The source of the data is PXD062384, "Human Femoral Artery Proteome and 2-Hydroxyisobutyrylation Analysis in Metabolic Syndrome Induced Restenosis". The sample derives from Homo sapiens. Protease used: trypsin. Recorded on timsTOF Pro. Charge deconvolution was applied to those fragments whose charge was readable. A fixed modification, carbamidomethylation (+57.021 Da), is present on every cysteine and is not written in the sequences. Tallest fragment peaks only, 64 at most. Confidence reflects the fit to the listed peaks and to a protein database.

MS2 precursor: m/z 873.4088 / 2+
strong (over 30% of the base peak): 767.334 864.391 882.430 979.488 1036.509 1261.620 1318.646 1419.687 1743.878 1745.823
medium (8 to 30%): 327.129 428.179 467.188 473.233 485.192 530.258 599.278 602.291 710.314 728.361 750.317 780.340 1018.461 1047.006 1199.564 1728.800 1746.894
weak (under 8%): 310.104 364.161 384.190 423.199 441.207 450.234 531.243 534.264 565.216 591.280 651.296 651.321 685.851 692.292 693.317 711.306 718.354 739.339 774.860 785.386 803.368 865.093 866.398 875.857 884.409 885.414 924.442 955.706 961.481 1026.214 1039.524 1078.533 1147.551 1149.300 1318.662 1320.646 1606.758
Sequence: (+26)-NGETGPQGPPGPTGPGGDK
Certainty: 0.70
Other candidates: other (prob. 0.30)
Measured neutral mass: 1744.803 Da
Assignments:
mz,ion
979.488,y11
767.334,b8
1745.823,prec
1036.509,y12
1318.646,y15
1261.620,y14
1419.687,y16
864.391,b9
882.430,y10
473.233,y5
728.361,y8
428.179,b4
327.129,b3
750.317,b8-NH3
710.314,b7
530.258,y6
485.192,b5
467.188,b5-H2O
1018.461,b11
450.234,internal PPGPT
785.386,y9
565.216,b6-NH3
692.292,b7-H2O
384.190,y9-H2O(2+)
739.339,a8
774.860,y17(2+)
961.481,y11-H2O
803.368,y18(2+)
534.264,internal PQGPPG
310.104,b3-NH3
1147.551,y13-NH3
651.321,y15-NH3(2+)